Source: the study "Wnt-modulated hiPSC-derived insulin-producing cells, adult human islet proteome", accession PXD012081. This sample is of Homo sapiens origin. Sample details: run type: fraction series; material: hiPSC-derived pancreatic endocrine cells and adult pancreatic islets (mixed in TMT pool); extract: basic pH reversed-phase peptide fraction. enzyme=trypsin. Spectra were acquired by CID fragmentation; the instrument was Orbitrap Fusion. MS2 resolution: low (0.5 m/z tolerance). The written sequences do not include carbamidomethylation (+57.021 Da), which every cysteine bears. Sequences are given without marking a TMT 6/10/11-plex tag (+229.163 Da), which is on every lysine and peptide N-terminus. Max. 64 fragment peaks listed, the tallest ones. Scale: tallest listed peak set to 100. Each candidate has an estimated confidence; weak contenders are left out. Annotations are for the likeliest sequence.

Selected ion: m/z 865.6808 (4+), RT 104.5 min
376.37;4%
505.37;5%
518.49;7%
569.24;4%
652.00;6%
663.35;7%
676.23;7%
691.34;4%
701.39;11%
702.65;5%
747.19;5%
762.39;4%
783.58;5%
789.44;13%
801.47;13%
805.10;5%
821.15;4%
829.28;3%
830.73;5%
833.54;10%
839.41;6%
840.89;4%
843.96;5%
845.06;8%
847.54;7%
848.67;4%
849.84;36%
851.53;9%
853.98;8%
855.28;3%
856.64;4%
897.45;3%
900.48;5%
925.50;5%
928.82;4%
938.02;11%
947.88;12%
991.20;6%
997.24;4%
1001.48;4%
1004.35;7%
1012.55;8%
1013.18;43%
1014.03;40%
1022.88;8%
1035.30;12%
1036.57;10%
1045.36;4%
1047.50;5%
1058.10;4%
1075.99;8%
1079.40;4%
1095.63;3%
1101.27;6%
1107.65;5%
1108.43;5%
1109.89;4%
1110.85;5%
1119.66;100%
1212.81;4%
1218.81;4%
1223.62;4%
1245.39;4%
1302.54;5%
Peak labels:
y7 801.47
y8 938.02
y9 1035.30
y11 1245.39
y12 1302.54
y16 2+ 830.73
b16 2+ 928.82
b19 2+ 1079.40
y5-H2O 569.24
Best candidate: M[+15.9949]AEYYRPGPAGSGGCGSTIGPLPHDVEVAIR, probability 98%
Calculated mass: 3458.6914 Da
Intensity explained: 11%
Bond coverage: 7 of 30
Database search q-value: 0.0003
Protein match: Mediator of RNA polymerase II transcription subunit 12 (MED12, Q93074)
Neutral mass: 3458.694 Da